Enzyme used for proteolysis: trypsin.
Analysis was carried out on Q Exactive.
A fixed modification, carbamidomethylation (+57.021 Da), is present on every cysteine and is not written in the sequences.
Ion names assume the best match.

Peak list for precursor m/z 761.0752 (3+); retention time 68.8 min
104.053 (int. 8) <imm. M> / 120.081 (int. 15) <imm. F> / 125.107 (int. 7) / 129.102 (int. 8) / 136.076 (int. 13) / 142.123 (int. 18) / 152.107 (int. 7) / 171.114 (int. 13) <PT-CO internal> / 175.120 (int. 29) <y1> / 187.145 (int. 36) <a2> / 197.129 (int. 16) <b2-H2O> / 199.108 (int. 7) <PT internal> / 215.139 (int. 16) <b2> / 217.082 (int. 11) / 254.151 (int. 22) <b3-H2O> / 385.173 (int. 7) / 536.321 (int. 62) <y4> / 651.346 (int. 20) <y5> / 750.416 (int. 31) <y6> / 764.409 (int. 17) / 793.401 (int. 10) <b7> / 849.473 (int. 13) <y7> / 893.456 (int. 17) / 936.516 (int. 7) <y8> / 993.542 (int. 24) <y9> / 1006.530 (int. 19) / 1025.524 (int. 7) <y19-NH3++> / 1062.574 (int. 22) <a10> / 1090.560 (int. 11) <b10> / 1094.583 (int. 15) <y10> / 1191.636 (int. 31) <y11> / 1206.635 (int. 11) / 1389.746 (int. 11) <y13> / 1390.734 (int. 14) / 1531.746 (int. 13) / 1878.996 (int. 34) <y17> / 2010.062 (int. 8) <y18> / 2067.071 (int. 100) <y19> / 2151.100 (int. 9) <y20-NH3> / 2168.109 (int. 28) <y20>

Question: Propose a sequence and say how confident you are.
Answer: LTGMSFRVPTPTGSVVDLTFR, probability 0.99

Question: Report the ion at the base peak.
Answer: m/z 2067.071 corresponds to y19, i.e. the last 19 residues (GMSFRVPTPTGSVVDLTFR), charge 1+.

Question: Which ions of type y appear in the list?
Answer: y1, y4, y5, y6, y7, y8, y9, y10, y11, y13, y17, y18, y19 and y20.